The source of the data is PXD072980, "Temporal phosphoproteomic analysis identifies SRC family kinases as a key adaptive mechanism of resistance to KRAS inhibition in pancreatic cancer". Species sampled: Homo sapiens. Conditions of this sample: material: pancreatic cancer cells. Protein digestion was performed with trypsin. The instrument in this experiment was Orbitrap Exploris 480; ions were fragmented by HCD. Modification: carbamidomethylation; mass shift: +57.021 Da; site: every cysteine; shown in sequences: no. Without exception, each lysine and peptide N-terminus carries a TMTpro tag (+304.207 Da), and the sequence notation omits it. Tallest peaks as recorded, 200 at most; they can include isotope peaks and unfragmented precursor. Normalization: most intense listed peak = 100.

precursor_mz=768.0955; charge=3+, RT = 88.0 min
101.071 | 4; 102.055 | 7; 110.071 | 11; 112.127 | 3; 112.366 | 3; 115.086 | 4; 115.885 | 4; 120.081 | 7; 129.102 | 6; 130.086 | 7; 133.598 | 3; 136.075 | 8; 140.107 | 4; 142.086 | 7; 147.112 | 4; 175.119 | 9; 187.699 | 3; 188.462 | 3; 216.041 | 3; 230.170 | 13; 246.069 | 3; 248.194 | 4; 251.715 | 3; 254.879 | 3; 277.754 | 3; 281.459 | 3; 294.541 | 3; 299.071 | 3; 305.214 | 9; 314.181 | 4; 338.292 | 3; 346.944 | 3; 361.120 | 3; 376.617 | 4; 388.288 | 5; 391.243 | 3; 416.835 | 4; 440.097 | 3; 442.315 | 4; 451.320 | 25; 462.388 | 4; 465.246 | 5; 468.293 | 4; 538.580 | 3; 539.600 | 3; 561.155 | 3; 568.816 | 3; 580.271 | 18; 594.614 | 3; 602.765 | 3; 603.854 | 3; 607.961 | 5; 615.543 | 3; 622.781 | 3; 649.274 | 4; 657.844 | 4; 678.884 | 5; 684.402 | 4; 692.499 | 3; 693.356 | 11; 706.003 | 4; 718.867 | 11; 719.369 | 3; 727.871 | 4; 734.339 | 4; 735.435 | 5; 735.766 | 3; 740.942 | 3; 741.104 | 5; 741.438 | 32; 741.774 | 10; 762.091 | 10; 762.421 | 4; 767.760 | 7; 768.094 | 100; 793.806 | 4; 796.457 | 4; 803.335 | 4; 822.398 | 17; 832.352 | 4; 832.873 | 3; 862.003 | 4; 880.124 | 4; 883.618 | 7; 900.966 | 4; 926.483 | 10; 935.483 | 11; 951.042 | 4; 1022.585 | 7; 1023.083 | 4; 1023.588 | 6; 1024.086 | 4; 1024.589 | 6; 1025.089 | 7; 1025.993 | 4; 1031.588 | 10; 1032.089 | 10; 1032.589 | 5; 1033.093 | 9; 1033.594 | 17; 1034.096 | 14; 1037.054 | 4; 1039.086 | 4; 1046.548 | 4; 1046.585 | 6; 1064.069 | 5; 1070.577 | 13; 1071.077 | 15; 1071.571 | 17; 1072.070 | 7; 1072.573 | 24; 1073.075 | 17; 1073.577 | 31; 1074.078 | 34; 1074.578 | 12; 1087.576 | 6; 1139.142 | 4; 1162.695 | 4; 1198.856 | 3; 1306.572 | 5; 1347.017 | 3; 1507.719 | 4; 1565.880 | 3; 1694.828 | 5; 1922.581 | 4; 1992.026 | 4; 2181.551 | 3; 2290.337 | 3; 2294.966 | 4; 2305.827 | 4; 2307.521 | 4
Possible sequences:
1. CDLEIY(+79.97)QLKK | 0.99
PTMs: phosphorylation on Y6
Calculated monoisotopic mass: 2301.2625 Da
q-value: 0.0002
From protein: Periplakin (PPL, O60437)
Position in protein: 1265-1274
Measured neutral mass: 2301.265 Da
Order not fixed by the main ion series: Y6-Q7
Interpreted peaks: 768.094 -> precursor+++, 451.320 -> y1, 580.271 -> b2, 822.398 -> b4, 693.356 -> b3, 935.483 -> b5, 762.091 -> precursor-H2O+++, 926.483 -> b9++, 305.214 -> intact tag, 136.075 -> immonium Y, 883.618 -> y2, 102.055 -> immonium E, 465.246 -> b1, 735.435 -> precursor-H3PO4+++, 1306.572 -> b7, 862.003 -> y8++, 796.457 -> y7-H2O++, 762.421 -> precursor-H2O+++ iso1, 684.402 -> y5++, 101.071 -> immonium Q, 442.315 -> y2++, 735.766 -> precursor-H3PO4+++ iso1, 740.942 -> y6++, 216.041 -> immonium Y(ph)